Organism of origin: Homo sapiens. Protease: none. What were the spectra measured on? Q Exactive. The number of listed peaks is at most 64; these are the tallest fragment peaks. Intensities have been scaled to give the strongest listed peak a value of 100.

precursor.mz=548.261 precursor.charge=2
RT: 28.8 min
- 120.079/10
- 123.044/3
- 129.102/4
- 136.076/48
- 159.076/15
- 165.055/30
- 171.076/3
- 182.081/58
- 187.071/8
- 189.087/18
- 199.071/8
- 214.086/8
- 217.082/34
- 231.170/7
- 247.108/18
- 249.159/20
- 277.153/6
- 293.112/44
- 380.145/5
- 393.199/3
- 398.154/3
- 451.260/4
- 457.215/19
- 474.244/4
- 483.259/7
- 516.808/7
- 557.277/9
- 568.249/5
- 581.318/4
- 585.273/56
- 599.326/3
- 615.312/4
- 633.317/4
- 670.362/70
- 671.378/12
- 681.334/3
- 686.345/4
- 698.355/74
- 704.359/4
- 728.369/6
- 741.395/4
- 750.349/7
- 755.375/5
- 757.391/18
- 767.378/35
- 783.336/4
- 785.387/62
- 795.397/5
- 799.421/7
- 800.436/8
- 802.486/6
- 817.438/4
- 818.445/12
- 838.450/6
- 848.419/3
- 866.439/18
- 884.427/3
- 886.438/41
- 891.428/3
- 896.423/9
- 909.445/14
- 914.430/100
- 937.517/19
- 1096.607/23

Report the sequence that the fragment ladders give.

Precursor record: m/z 548.261 | charge 2+ | neutral mass 1094.507 Da.

From the C-terminus, the y series, with water plus one proton (19.018) as its origin:
y1 182.081: +163.063 = Y
y3 398.154: +216.073 = a gap consistent with D + T, or E + S
y(n) 795.397: +397.243 = an unassigned stretch
y(n) 909.445: +114.048 = N
Delta (MH+ - last y): 186.07 = a gap consistent with W, or A + D, or E + G

b series, reading in from the N-terminus, initial value a proton (1.007):
b(n) 187.071: +186.064 = a gap consistent with W, or A + D, or E + G
b(n) 457.215: +270.144 = a gap consistent with N + R
b(n) 585.273: +128.058 = Q
b(n) 698.355: +113.082 = L/I
b(n) 785.387: +87.032 = S
b(n) 914.430: +129.043 = E
Gap between the last b ion and the whole peptide (MH+, less water): 163.07 = Y

Across the two ladders, b 457.215 to the complement of y 795.397: 156.09 = R

So far the sequence reads [gap 186.064]NRQLSEY, with masses in place of the unread parts. Read L as L or I.

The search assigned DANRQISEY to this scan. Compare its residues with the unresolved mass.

Gap 186.064 -> DA (186.064)
The peptide's calculated mass is 1094.499 Da.

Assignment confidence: confident
Assigned peaks: 136.08 = imm(Y); 159.08 = a2; 182.08 = y1; 187.07 = b2; 189.09 = int SE-CO; 199.07 = int SE-H2O; 217.08 = int SE; 293.11 = y2-H2O; 380.15 = y3-H2O; 393.20 = b7++; 398.15 = y3; 457.22 = b4; 557.28 = a5; 568.25 = b5-NH3; 585.27 = b5; 670.36 = a6; 681.33 = b6-NH3; 698.36 = b6; 757.39 = a7; 767.38 = b7-H2O; 785.39 = b7; 795.40 = y6; 886.44 = a8; 891.43 = y7-H2O; 896.42 = b8-H2O; 909.45 = y7; 914.43 = b8